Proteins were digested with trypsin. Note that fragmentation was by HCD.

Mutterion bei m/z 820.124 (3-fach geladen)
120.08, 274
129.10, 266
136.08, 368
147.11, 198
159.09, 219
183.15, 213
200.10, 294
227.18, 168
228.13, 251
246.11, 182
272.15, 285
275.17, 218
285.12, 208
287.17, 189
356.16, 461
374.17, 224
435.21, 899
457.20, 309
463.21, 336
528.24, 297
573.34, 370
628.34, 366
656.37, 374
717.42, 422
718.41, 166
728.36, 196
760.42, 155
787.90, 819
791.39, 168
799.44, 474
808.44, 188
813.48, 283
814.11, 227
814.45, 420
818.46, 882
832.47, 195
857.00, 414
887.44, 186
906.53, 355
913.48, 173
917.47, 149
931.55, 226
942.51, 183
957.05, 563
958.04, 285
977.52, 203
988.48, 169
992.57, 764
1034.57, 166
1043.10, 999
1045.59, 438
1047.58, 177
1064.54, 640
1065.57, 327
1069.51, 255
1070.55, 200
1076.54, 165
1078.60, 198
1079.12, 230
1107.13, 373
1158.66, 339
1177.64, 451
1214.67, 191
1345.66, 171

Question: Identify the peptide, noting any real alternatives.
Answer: SGTGATATVSPKEILNLTSELLQK (0.99)

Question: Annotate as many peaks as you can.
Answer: 129.10 -> y1-H2O, 147.11 -> y1, 227.18 -> internal-IL, 228.13 -> internal-LN, 246.11 -> b3, 275.17 -> y2, 285.12 -> b4-H2O, 356.16 -> b5-H2O, 374.17 -> b5, 457.20 -> b6-H2O, 528.24 -> b7-H2O, 717.42 -> y6, 728.36 -> b9-H2O, 813.48 -> y14++, 814.11 -> precursor-H2O+++, 814.45 -> precursor-NH3+++, 818.46 -> y7, 857.00 -> y15++, 906.53 -> y16++, 931.55 -> y8, 957.05 -> y17++, 992.57 -> y18++, 1034.57 -> y19-NH3++, 1043.10 -> y19++, 1045.59 -> y9, 1078.60 -> y20++, 1107.13 -> y21++, 1158.66 -> y10, 1177.64 -> y23-NH3++